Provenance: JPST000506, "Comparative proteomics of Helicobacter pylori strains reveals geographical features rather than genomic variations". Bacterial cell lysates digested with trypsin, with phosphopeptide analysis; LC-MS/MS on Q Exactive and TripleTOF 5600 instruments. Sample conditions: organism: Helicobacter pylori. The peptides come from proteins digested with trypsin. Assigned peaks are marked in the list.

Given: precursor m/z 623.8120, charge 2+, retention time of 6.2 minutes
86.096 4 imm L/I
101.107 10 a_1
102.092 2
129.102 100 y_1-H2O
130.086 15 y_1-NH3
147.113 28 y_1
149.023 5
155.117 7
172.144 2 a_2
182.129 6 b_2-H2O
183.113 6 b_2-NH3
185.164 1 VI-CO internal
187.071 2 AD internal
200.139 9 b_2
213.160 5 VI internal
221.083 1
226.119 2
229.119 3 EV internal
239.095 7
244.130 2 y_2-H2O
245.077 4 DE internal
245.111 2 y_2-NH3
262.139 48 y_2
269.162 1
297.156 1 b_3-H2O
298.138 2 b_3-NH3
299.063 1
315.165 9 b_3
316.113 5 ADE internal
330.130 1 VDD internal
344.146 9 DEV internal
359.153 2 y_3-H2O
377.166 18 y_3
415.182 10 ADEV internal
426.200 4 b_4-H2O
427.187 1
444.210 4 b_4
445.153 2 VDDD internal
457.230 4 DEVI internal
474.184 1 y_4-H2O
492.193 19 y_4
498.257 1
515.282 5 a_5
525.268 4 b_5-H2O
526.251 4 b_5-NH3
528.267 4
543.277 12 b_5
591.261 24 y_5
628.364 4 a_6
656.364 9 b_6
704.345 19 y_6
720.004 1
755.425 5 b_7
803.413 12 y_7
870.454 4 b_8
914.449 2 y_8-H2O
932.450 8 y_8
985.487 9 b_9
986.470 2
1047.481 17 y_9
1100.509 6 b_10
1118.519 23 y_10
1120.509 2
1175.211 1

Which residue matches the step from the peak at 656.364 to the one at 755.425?
Gap of 99.061 observed, consistent with residue mass 99.068 for valine (V).

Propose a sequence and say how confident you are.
{"KADEVIVDDDK": 0.99}

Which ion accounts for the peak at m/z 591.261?
The ion y_5 accounts for m/z 591.261: the last 5 residues (VDDDK), charge 1+.

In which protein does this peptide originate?
Peptide methionine sulfoxide reductase MsrA/MsrB (msrAB, O25011, Helicobacter pylori), residues 190 to 200.